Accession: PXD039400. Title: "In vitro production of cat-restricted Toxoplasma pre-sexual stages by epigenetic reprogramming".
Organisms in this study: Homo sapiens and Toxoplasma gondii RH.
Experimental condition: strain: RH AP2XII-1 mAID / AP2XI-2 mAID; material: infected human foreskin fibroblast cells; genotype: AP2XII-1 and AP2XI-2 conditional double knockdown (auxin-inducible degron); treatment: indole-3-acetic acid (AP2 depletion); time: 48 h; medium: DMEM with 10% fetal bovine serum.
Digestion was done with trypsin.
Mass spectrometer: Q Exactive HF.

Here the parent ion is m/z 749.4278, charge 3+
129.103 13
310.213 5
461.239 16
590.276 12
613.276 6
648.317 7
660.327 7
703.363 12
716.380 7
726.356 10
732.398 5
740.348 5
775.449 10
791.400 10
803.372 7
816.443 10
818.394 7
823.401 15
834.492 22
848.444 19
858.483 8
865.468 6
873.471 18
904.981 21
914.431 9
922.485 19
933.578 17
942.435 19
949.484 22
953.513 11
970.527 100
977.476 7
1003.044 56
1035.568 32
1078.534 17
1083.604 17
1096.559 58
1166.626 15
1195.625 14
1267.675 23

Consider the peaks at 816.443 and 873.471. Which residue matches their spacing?
The step is 57.028; glycine (G) has residue mass 57.021 and matches it.

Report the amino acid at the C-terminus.
Lysine [K].

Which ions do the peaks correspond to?
y4 at 461.239, y5 at 590.276, y6 at 703.363, y7 at 816.443, y8 at 873.471, y9 at 970.527, y10 at 1083.604, y15^2+ at 848.444, y16^2+ at 904.981, y18^2+ at 1003.044, y1-H2O at 129.103, y9-NH3 at 953.513, int(PVI) at 310.213

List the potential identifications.
#1 LKPVILSHQM(+15.99)LPGLLEGQEK	confident

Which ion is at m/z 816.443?
That's y7 at m/z 816.443, in other words the last 7 residues (LLEGQEK), charge 1+.

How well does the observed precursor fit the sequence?
The calculated m/z equals 749.4241; accordingly, the error equals +5.0 ppm.

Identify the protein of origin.
tyrosine--tRNA ligase (TGVEG_251880, A0A125YTE0, Toxoplasma gondii), residues 395 to 414; number of other genes with the same peptide: 1.